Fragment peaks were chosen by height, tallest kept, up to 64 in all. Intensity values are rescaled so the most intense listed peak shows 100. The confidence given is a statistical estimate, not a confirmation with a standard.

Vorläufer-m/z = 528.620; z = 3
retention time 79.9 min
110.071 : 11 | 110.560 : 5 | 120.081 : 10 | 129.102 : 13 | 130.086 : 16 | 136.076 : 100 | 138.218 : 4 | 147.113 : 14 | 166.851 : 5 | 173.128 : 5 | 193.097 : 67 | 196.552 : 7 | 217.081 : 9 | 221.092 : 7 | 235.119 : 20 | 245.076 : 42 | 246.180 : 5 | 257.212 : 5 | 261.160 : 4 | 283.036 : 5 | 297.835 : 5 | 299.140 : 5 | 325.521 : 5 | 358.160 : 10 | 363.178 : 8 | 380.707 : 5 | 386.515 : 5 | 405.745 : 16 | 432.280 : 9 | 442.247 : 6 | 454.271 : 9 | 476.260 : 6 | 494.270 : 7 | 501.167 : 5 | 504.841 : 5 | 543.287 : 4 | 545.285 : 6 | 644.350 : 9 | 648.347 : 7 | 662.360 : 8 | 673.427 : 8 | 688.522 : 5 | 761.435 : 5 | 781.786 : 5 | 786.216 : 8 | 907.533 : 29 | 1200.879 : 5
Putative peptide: GYDELVPHQISVVK [confident, 99%]
PTMs: none | Chemical formula: C72H114N18O22 | Calculated monoisotopic mass: 1582.8355 Da | Explained intensity: 74% | Bonds covered: 8 of 13 | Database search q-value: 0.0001 | Source protein: Glycogen debranching enzyme (AGL, A0A671UFB2) | Position in protein: 669-682 | Organism: Sparus aurata | Measured neutral mass: 1582.838 Da | Residues the ladder does not order: G1-Y2, D3-V6, Q9-I10
Annotation: 147.113 -> y1; 246.180 -> y2; 173.128 -> y3++; 432.280 -> y4; 673.427 -> y6; 405.745 -> y7++; 907.533 -> y8; 454.271 -> y8++; 221.092 -> b2; 129.102 -> y1-H2O; 130.086 -> y1-NH3; 193.097 -> a2; 217.081 -> internal DE-CO; 235.119 -> internal PH; 245.076 -> internal DE; 358.160 -> internal DEL; 363.178 -> internal PHQ; 476.260 -> internal PHQI; 662.360 -> internal PHQISV; 110.071 -> imm(H); 136.076 -> imm(Y)

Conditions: The sample comes from Sparus aurata. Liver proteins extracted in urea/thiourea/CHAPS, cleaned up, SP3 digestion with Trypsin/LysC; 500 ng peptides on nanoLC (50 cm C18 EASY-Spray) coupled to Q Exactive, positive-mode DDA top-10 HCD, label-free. Sample conditions: material: liver; trial: overcrowding; time: 54 days. enzyme=trypsin. Note that the instrument was Q Exactive.